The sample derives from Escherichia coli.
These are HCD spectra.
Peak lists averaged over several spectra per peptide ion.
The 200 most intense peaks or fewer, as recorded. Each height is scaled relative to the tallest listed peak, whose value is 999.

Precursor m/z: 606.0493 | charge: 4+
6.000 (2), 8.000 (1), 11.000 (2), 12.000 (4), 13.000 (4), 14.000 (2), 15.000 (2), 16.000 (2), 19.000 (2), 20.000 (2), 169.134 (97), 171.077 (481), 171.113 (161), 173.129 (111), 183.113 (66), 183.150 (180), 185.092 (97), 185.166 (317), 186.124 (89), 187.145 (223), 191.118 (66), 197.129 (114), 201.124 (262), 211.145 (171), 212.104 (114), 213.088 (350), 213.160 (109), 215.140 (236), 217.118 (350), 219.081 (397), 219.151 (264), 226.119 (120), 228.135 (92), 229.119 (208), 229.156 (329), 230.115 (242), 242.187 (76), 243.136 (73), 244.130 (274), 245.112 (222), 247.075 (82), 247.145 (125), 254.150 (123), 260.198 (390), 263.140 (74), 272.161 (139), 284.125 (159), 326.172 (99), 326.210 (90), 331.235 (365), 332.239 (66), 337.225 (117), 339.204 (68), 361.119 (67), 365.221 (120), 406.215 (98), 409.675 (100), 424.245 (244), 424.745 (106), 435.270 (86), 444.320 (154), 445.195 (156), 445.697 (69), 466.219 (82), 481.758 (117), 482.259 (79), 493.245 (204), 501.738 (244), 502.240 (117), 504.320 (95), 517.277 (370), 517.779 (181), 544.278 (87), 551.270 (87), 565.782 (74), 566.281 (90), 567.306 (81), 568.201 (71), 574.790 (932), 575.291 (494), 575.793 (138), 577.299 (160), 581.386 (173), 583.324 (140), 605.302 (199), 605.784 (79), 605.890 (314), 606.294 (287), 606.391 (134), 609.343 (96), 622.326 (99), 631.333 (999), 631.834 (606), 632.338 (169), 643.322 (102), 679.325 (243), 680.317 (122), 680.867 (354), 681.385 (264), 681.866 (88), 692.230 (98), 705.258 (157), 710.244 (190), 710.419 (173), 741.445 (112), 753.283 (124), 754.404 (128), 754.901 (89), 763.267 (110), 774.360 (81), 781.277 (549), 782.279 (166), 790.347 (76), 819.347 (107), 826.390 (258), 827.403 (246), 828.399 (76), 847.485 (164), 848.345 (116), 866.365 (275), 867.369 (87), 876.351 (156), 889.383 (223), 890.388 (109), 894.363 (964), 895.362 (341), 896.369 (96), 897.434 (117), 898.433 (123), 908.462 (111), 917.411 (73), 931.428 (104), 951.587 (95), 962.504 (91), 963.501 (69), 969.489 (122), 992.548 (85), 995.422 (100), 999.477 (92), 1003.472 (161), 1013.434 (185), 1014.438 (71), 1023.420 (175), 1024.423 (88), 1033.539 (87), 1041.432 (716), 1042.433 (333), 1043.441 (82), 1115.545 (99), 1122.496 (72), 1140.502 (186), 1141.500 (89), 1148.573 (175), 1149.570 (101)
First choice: DMGGLPD[+43.9898]ALFVIDADHEHIAIK [confident, 99%]
Mods: carboxylation on D7; Explained intensity: 31%; Backbone bonds with an ion: 14 of 21; From protein: Small ribosomal subunit protein uS2 (rpsB, P0A7V0); Residues: 153-174; Protein's organism: Escherichia coli
Assignments: 631.333: y11²⁺, 574.790: y10²⁺, 631.834: y11²⁺+i, 575.291: y10²⁺+i, 219.081: a2, 260.198: y2, 517.277: y9²⁺, 331.235: y3, 680.867: y12²⁺, 424.245: y7²⁺, 517.779: y9²⁺+i, 1148.573: y10, 710.419: y6, 632.338: y11²⁺+2i, 847.485: y7, 577.299: y21⁴⁺, 444.320: y4, 575.793: y10²⁺+2i, 754.404: y13²⁺, 481.758: y8²⁺, 424.745: y7²⁺+i, 1149.570: y10+i, 622.326: y11-H2O²⁺, 228.135: internal-GGL, 962.504: y8, 566.281: y10-NH3²⁺, 754.901: y13²⁺+i, 1033.539: y9, 435.270: internal-HIAI, 247.075: b2, 482.259: y8²⁺+i, 242.187: y2-H2O, 565.782: y10-H2O²⁺, 963.501: y8+i, 361.119: b4, 332.239: y3+i